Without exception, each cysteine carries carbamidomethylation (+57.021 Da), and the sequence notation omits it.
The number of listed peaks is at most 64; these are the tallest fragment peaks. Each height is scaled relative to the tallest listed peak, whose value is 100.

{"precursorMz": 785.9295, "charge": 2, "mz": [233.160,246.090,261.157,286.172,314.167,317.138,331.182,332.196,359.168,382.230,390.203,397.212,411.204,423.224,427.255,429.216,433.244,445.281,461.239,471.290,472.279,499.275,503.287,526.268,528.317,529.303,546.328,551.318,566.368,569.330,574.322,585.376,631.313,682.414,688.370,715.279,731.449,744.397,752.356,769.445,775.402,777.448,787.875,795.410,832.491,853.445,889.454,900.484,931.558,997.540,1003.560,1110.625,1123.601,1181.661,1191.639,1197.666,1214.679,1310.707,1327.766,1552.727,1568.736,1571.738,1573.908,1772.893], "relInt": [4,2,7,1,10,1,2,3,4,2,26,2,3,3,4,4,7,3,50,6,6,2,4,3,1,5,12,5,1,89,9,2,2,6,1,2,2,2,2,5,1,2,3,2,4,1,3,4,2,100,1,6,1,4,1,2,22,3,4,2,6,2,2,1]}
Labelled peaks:
y4+: 472.279
y5+: 569.330
y6+: 682.414
y7+: 769.445
y8+: 900.484
y9+: 997.540
y9++: 499.275
y10+: 1110.625
y11+: 1181.661
y12+: 1310.707
b2+: 261.157
b3+: 390.203
b4+: 461.239
b5+: 574.322
b8+: 889.454
y5-H2O+: 551.318
a4+: 433.244
a5+: 546.328
int. PPEV: 423.224
int. LEAI: 427.255
int. IPMS: 429.216
int. PMSIP: 526.268
Suggested sequence: FLEAIPMSIPPEVK
ID confidence: 0.99
Modified residues: none
Molecular formula: C74H119N15O20S
Precursor error: -2.0 ppm
Bond coverage: 9 of 13
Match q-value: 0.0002
Source protein: Alpha-1-antitrypsin (SERPINA1, P01009)
Location: 376-389
Taxon: Homo sapiens
Peptide ends: one end was not made by the enzyme
Order taken from the database: F1-L2, P11-K14

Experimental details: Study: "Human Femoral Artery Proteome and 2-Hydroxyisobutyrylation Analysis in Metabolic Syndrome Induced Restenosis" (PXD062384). The analysed material came from Homo sapiens. The enzyme used for digestion was trypsin. Mass spectrometer used: timsTOF Pro. Fragments with a clear isotope pattern were recalculated as singly charged ions.